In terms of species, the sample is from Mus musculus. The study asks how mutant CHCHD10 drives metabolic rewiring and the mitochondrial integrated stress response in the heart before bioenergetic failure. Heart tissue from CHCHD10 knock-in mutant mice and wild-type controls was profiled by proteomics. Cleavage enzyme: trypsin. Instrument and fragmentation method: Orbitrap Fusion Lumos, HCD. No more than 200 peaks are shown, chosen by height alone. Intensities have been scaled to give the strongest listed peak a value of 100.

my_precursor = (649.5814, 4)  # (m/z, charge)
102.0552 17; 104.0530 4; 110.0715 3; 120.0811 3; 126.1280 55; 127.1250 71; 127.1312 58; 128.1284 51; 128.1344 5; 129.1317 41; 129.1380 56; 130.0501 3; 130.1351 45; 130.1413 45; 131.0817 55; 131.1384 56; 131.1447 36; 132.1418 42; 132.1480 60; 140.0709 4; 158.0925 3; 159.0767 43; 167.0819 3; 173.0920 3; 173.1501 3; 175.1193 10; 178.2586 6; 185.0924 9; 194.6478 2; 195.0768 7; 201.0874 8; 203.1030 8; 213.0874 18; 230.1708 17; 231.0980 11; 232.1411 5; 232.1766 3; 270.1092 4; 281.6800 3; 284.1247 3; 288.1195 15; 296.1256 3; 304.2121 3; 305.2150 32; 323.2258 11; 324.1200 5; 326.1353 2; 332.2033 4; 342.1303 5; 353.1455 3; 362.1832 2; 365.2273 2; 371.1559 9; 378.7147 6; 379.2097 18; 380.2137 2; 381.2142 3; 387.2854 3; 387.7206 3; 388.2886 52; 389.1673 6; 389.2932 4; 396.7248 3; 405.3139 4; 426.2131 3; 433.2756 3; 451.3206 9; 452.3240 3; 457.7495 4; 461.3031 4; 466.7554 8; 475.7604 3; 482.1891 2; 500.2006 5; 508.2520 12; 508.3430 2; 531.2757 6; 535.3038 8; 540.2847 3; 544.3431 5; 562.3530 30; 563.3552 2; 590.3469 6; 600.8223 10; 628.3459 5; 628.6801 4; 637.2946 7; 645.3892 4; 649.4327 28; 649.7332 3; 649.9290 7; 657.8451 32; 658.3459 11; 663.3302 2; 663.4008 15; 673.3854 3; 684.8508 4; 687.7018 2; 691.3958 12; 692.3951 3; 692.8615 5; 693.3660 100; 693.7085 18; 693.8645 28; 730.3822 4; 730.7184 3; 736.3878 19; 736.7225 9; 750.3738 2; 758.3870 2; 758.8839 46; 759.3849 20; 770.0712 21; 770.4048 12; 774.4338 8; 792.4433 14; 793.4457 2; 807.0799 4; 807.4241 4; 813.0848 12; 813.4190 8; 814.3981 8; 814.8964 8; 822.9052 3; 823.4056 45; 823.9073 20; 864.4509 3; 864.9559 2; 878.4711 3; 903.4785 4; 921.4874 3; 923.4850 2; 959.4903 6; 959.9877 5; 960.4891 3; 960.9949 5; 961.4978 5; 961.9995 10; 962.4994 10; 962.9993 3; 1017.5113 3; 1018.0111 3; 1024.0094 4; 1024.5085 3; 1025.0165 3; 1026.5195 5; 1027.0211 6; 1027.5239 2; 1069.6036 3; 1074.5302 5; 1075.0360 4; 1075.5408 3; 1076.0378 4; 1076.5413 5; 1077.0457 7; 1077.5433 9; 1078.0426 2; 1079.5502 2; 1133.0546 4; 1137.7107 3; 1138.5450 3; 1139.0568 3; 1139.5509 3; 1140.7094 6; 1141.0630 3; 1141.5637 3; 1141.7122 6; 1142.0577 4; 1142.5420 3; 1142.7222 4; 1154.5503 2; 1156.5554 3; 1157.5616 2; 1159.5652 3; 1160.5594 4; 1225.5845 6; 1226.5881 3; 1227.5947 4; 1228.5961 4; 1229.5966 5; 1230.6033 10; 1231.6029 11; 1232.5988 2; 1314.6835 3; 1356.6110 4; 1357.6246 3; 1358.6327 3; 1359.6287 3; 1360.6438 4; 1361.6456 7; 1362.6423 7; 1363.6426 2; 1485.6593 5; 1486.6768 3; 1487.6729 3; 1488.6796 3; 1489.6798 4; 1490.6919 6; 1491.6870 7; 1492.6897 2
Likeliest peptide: SAETEK(tmtpro)EMANMK(tmtpro)EEFGR
ID confidence: 99%
Modifications: a TMTpro tag on K6 and a TMTpro tag on K12 | Monoisotopic mass: 2594.2966 Da | Precursor error: -0.0 ppm | Explained intensity: 67% | Backbone bonds with an ion: 14 of 16 | Source protein: Myosin-6 (Myh6, Q02566) | Residues: 844-860 | Taxon: Mus musculus
Fragment ions:
y1 175.12
y2 232.14
y3 379.21
y4 508.25
y5 637.29
y6 1069.60
y6^2 535.30
y7^2 600.82
y8 1314.68
y8^2 657.85
y9^2 693.37
y10^2 758.88
y11^2 823.41
y13^3 736.39
y14^3 770.07
y15^3 813.08
b2 159.08
b3 288.12
b4 389.17
b6^2 475.76
b7 1079.55
b7^2 540.28
y1-NH3 158.09
y3-NH3 362.18
y9-NH3^2 684.85
y10-NH3^2 750.37
y11-H2O^2 814.40
b3-H2O 270.11
b4-H2O 371.16
b5-H2O 500.20
b6-H2O^2 466.76
b7-H2O^2 531.28
internal AE-CO 173.09
internal AE 201.09
internal ET-CO 203.10
internal ET-H2O 213.09
internal ET 231.10
internal EK(tmtpro)-H2O 544.34
internal EK(tmtpro) 562.35
internal TEK(tmtpro)-H2O 645.39
internal TEK(tmtpro) 663.40
internal EK(tmtpro)E-H2O 673.39
internal EK(tmtpro)E 691.40
internal ETEK(tmtpro) 792.44
E immonium 102.06
M immonium 104.05
F immonium 120.08
cleaved tag 305.22
reporter ion 126.13
reporter ion 127.13
reporter ion 127.13
reporter ion 128.13
reporter ion 128.13
reporter ion 129.13
reporter ion 129.14
reporter ion 130.14
reporter ion 130.14
reporter ion 131.14
reporter ion 131.14
reporter ion 132.14
reporter ion 132.15
y3 iso1 380.21
internal EK(tmtpro) iso1 563.36
y8^2 iso1 658.35
internal EK(tmtpro)E iso1 692.40
y9^2 iso1 693.86
y13^3 iso1 736.72
y10^2 iso1 759.38
y14^3 iso1 770.40
internal ETEK(tmtpro) iso1 793.45
y15^3 iso1 813.42
y11-H2O^2 iso1 814.90
y11^2 iso1 823.91